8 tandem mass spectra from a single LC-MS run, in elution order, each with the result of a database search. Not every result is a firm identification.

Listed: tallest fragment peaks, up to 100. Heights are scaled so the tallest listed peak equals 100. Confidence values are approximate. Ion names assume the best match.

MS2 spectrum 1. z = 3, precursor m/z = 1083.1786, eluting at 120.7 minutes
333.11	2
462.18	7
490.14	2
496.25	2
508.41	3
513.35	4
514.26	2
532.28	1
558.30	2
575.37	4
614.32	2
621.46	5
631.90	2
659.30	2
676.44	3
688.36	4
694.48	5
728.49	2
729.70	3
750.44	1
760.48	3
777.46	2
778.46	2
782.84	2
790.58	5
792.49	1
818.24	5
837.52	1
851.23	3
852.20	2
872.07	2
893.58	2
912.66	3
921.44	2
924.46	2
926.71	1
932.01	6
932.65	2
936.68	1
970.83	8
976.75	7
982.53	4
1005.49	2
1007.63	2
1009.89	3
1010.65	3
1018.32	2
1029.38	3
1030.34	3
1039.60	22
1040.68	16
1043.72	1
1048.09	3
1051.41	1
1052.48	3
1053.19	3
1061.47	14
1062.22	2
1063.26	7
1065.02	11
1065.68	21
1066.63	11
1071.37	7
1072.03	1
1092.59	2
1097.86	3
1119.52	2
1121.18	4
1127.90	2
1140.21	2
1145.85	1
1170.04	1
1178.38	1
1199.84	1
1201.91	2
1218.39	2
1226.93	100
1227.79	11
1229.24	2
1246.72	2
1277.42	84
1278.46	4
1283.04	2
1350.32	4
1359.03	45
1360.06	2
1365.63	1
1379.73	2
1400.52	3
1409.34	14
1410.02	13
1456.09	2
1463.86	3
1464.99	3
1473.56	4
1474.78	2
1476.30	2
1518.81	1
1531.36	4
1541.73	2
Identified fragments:
ion	m/z
y4	513.35
y15^2	851.23
y19^2	1121.18
y21^2 +PD	1226.93
y22^2 +T	1277.42
y24^2 +TY	1409.34
y26^2 +DQ	1531.36
b5	694.48
y23^2 or b23-H2O^2	1359.03
y4+i	514.26
Top candidate: WDQTYTPDDYVYEISQ(deam)DNSLSNVPLRK, tentative, 40%; else WDQTYTPDDYVYEISQDNSLSNVPLRK as its M+1 isotope, doubtful, 25%; else WDQTYTPDDYVYEISQDN(deam)SLSNVPLRK, doubtful, 20%; else WDQTYTPDDYVYEISQDNSLSN(deam)VPLRK, doubtful, 5%
Observed mass: 3246.514 Da

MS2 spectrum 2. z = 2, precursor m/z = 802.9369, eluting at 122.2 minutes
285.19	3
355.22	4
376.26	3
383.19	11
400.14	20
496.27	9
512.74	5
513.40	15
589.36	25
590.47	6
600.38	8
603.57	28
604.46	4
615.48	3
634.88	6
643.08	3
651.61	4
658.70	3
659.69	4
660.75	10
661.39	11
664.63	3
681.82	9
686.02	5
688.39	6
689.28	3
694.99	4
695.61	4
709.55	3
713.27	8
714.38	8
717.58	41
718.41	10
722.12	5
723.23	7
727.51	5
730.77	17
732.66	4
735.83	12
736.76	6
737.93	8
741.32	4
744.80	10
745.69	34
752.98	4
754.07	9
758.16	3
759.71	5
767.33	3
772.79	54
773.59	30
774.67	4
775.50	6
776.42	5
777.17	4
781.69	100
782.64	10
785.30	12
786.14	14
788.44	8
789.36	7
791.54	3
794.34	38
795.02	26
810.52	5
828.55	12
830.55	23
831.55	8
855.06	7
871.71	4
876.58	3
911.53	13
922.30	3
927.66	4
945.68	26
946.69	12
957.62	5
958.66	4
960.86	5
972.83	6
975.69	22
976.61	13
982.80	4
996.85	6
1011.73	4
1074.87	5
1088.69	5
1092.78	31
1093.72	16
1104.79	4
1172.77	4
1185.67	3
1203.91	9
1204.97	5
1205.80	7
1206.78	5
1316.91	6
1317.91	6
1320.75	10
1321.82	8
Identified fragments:
ion	m/z
y5	589.36
y6 +K	717.58
y7 +I	830.55
y8 +D	945.68
y9 +F	1092.78
y10 +I	1205.80
y10^2	603.57
y11 +D	1320.75
b2 +(carb)-QI	285.19
b3 +D	400.14
b4 +I	513.40
b6 +FD	775.50
b9 +IKR	1172.77
b12^2 +ESV	744.80
y8-H2O	927.66
b3-NH3	383.19
b4-NH3	496.27
prec-H2O^2	794.34
y5+i	590.47
y6+i	718.41
y7+i	831.55
y8+i	946.69
y9+i	1093.72
y10+i	1206.78
y11+i	1321.82
Top candidate: (carb)-QIDIFDIKRESVV, leaning, 80%
Observed mass: 1603.859 Da

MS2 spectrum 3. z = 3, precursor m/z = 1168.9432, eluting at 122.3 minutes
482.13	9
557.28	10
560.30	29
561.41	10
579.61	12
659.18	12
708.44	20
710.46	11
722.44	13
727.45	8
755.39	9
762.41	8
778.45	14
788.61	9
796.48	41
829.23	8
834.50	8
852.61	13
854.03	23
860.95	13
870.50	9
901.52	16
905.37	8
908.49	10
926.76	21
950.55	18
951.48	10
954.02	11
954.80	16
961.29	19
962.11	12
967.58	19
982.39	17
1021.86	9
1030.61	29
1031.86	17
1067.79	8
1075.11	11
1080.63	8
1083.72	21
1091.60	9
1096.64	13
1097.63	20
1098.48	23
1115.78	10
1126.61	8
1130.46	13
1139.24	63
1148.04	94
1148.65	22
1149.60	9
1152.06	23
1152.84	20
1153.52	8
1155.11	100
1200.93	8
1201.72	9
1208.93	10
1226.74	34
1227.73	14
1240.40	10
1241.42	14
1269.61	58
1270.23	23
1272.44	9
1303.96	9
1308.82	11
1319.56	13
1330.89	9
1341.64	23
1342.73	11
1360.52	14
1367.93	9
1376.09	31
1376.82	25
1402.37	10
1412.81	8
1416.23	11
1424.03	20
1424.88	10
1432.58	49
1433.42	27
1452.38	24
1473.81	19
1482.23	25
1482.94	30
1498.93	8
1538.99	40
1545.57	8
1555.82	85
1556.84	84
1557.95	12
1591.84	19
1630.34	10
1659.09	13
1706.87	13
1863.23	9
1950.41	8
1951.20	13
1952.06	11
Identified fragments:
ion	m/z
y5	560.30
y7 +EV	788.61
y8 +I	901.52
y9 +E	1030.61
y11 +GI	1200.93
y14 +PEE	1555.82
y14^2	778.45
y20^2	1115.78
y23^2 +GYS	1269.61
y25^2 +NV	1376.09
y26^2 +L	1432.58
y27^2 +V	1482.23
b13	1412.81
b21^2	1153.52
y10-NH3	1126.61
b9-H2O	950.55
b15-NH3	1591.84
a7	727.45
b7 or b14^2	755.39
y5+i	561.41
b9-H2O+i	951.48
y14+i	1556.84
Top candidate: SGNK(carb)LVLNVGYSHPVEIVPEEGIEIEVPSQTK, doubtful, 25%; else (carb)-SGNKLVLNVGYSHPVEIVPEEGIEIEVPSQTK, doubtful, 10%
Too few site-determining ions to place the modification firmly.
Observed mass: 3503.808 Da

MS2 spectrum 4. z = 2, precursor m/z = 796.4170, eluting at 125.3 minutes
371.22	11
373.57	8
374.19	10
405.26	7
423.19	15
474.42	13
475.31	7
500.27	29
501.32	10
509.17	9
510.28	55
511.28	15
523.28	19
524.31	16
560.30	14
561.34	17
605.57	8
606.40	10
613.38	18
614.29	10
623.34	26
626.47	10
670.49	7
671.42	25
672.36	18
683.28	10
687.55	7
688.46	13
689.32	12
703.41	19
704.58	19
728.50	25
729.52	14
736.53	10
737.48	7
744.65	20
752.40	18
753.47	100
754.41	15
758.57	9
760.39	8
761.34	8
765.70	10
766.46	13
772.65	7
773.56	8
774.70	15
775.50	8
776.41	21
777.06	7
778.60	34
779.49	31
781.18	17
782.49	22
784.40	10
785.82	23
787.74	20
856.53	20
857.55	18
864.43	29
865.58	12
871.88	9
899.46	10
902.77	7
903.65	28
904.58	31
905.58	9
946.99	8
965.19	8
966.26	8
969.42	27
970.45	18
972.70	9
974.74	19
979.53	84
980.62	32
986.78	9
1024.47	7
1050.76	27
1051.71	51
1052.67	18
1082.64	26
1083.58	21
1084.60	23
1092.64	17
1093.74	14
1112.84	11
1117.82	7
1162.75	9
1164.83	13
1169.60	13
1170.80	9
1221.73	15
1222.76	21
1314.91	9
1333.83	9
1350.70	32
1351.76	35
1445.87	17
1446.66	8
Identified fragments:
ion	m/z
y3 +FEK	423.19
y4 +S	510.28
y5 +L	623.34
y6 +L	736.53
y8 +AG	864.43
y9 +D	979.53
y10 +I	1092.64
y11 +E	1221.73
y12 +E	1350.70
b3 +(cam)-ALE	371.22
b4 +E	500.27
b5 +I	613.38
b6 +D	728.50
b8 +AG	856.53
b9 +L	969.42
b10 +L	1082.64
b11 +S	1169.60
y3-H2O	405.26
y7-NH3	776.41
b4+i	501.32
y4+i	511.28
b6+i	729.52
y8+i	865.58
b9+i	970.45
y9+i	980.62
b10+i	1083.58
y10+i	1093.74
b11+i	1170.80
Top candidate: (cam)-ALEEIDAGLLSFEK, leaning, 75%
Observed mass: 1590.819 Da

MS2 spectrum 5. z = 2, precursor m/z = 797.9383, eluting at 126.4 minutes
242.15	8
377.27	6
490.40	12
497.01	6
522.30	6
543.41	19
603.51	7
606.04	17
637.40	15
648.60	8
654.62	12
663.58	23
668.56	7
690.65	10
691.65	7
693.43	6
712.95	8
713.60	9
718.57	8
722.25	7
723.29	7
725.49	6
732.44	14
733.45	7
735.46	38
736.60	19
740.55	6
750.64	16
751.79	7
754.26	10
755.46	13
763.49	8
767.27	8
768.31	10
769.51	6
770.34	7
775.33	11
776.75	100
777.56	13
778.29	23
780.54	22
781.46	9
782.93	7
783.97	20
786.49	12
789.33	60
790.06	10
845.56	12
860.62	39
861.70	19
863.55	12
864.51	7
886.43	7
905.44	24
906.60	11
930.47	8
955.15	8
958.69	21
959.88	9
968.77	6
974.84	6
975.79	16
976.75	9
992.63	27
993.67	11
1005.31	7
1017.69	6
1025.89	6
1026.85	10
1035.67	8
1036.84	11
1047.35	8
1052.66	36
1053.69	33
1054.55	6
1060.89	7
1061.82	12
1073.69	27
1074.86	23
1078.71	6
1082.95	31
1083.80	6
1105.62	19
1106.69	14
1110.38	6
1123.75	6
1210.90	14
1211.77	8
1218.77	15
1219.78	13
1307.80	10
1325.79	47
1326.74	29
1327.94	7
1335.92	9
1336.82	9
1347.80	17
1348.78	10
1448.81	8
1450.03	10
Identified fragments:
ion	m/z
y3 +ETK	377.27
y4 +L	490.40
y5 +I	603.51
y8 +IIE	958.69
y9 +D	1073.69
y10^2 +H	606.04
y11 +D	1325.79
y11^2	663.58
y12^2 +V	712.95
b4	522.30
b5 +D	637.40
b7 +II	863.55
b8 +E	992.63
b9 +I	1105.62
b10 +L	1218.77
b11 +E	1347.80
b12 +T	1448.81
y11-H2O	1307.80
y6 or b6-H2O	732.44
y7 or b7-H2O	845.56
prec-H2O^2	789.33
b7+i	864.51
y8+i	959.88
b8+i	993.67
y9+i	1074.86
b9+i	1106.69
b10+i	1219.78
y11+i	1326.74
b11+i	1348.78
Top candidate: (cam)-LVDHDIIEILETK, leaning, 80%
Observed mass: 1593.862 Da

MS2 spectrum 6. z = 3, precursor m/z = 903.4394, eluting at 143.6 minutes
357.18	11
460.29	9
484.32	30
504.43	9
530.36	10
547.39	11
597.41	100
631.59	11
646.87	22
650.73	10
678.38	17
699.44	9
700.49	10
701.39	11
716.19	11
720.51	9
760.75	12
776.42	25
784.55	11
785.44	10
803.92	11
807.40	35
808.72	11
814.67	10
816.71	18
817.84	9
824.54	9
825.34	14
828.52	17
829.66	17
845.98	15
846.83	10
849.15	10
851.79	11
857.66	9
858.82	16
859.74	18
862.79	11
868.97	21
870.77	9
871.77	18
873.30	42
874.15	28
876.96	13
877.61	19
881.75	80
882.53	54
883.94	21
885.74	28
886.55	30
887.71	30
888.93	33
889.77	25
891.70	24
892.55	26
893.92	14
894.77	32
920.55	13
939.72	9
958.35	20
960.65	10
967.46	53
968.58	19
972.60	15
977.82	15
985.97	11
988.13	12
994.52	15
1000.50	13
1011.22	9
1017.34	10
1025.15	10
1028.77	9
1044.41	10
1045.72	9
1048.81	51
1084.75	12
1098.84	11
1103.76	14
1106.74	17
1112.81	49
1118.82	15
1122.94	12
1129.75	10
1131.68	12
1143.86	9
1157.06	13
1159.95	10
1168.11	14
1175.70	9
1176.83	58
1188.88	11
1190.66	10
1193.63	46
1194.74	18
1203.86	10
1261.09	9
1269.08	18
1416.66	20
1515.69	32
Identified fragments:
ion	m/z
y9	967.46
y9^2	484.32
y11 +PE	1193.63
y11^2	597.41
y12^2 +V	646.87
y13^2 +F	720.51
y14^2 +Q	784.55
y18^2	1048.81
y19^2 +Q	1112.81
y20^2 +Q	1176.83
b3 +(carb)-EAL	357.18
b6 +QQY	776.42
b8 +MS	994.52
b11 +FQF	1416.66
b12 +V	1515.69
y9+i	968.58
y11+i	1194.74
Top candidate: (carb)-EALQQYMSFQFVPEPSTLDAHVK, fairly confident, 85%
Modifications: carbamylation on the N-terminus
Precursor mass error: +0.4 ppm
Intensity explained: 30%
Observed mass: 2707.296 Da

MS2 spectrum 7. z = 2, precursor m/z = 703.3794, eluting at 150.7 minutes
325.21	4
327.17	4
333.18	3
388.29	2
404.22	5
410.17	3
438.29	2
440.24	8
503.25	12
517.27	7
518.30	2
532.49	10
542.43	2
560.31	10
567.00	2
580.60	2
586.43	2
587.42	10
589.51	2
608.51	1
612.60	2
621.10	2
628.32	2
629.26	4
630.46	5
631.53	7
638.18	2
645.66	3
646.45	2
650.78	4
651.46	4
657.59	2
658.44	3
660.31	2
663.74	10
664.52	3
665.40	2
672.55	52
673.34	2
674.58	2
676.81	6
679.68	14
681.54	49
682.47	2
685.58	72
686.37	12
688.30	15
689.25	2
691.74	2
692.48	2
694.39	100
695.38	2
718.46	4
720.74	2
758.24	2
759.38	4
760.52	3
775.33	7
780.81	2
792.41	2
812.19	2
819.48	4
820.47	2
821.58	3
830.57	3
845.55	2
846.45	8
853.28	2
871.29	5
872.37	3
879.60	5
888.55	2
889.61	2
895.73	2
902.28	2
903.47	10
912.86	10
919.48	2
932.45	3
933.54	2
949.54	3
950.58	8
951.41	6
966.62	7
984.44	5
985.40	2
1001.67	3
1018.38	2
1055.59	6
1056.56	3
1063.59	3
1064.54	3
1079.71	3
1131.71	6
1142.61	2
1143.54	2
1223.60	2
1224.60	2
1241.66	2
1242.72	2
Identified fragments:
ion	m/z
y3 +IQK	388.29
y4 +D	503.25
y5 +G	560.31
y7 +GA	688.30
y8 +M	819.48
y9 +F	966.62
b3 +(carb)-AVL	327.17
b4 +I	440.24
b5 +F	587.42
b6 +M	718.46
b7 +G	775.33
b8 +A	846.45
b9 +G	903.47
b11 +DI	1131.71
y9-NH3	949.54
prec-H2O^2	694.39
y7+i	689.25
y8+i	820.47
Top candidate: (carb)-AVLIFMGAGDIQK, fairly confident, 90%
Modifications: carbamylation on the N-terminus
Precursor mass error: +0.5 ppm
Intensity explained: 33%
Observed mass: 1404.744 Da

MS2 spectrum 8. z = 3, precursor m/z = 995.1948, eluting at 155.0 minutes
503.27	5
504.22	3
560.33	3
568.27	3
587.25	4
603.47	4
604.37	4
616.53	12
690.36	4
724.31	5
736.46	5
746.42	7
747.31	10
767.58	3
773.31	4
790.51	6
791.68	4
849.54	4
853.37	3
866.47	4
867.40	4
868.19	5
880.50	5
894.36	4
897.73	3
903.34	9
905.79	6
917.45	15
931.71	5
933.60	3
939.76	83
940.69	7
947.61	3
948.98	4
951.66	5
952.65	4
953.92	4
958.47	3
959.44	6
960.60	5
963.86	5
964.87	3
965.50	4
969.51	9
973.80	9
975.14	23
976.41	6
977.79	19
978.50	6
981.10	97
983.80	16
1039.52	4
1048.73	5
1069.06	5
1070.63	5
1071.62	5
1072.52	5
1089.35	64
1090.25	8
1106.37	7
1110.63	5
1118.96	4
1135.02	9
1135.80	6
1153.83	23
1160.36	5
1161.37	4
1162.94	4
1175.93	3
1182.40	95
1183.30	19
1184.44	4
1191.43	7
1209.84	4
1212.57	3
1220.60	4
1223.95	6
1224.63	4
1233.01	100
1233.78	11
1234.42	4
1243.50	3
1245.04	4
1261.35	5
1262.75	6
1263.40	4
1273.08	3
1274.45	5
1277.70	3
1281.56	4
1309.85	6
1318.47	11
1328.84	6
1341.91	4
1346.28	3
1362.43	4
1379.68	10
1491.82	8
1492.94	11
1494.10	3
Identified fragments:
ion	m/z
y8	1039.52
y16^2	939.76
y18^2 +WL	1089.35
y19^2 +E	1153.83
y20^2 +G	1182.40
y21^2 +T	1233.01
Top candidate: (carb)-AYNKTGEWLPAETLDVIREYFIAIK, doubtful, 30%; else AYNK(carb)TGEWLPAETLDVIREYFIAIK, doubtful, 10%
Too few site-determining ions to place the modification firmly.
Observed mass: 2982.563 Da

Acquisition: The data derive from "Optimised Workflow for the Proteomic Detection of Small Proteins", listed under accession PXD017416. Sample organism: Bacillus subtilis subsp. subtilis str. 168. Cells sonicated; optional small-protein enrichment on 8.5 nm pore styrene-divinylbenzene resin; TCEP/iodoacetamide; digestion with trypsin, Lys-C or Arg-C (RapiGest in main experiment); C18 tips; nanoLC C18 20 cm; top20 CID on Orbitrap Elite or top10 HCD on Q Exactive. Digestion was done with trypsin. Fragmentation used: CID. Fragment tolerance: 0.5 m/z.